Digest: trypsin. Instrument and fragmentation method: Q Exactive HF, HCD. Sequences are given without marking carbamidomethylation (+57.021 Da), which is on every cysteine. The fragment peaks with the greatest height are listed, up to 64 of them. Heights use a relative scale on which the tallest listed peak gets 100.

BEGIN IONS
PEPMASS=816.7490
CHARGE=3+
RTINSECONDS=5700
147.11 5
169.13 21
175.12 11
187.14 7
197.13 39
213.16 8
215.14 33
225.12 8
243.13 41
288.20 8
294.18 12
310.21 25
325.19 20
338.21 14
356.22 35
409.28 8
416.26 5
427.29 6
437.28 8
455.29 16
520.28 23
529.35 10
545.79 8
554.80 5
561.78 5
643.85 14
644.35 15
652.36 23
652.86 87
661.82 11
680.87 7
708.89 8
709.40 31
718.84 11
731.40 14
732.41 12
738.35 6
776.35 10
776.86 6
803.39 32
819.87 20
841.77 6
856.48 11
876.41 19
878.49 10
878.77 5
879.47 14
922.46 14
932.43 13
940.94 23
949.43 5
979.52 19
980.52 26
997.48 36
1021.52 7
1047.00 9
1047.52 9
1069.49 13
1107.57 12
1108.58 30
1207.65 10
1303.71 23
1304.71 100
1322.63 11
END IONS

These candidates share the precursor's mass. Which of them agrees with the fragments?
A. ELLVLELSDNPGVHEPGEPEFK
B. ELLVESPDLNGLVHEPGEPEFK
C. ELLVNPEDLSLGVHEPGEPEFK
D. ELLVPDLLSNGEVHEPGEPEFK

A fits best.

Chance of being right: 99%
Fragment annotation: y1 147.11, a2 215.14, b2-H2O 225.12, b2 243.13, y2 294.18, b3-H2O 338.21, b3 356.22, a4 427.29, b4-H2O 437.28, b4 455.29, y4 520.28, y12++ 661.82, y13++ 718.84, y14++ 776.35, y7 803.39, y15++ 819.87, y16++ 876.41, y8 932.43, y17++ 940.94, y18++ 997.48, y19++ 1047.00, y9 1069.49, b10-H2O 1108.58, y12 1322.63